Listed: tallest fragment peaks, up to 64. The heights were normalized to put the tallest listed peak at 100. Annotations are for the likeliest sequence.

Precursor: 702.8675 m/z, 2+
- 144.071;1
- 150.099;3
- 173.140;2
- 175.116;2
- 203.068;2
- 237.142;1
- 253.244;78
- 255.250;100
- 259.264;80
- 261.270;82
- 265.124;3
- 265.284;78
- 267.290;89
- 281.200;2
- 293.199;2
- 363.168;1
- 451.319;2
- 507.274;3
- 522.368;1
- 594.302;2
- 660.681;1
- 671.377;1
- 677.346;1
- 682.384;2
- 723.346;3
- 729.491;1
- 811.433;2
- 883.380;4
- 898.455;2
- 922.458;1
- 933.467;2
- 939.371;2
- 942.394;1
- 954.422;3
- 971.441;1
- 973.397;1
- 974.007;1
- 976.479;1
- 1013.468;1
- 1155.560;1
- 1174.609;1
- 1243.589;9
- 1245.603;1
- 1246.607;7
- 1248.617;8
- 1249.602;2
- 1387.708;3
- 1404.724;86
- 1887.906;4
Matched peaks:
* 451.32 = y1
* 507.27 = b2
* 594.30 = b3
* 682.38 = y3
* 723.35 = b4
* 811.43 = y4
* 883.38 = b5
* 898.46 = y5
* 954.42 = b6
* 1404.72 = prec
Likeliest peptide: (+304.21)-SDSEC(+57.02)AK(+304.21) (60%)
Precursor neutral mass: 1403.720 Da

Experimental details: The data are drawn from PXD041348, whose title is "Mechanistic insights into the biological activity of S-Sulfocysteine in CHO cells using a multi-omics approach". The sample comes from Cricetulus griseus. Experimental condition: run type: fraction series; strain: CHO-K1 GS; material: cells; extract: tryptic peptides, high pH reversed-phase fraction; fraction: fraction 1. The digest was prepared with trypsin. Measurements were performed with timsTOF Pro as the instrument.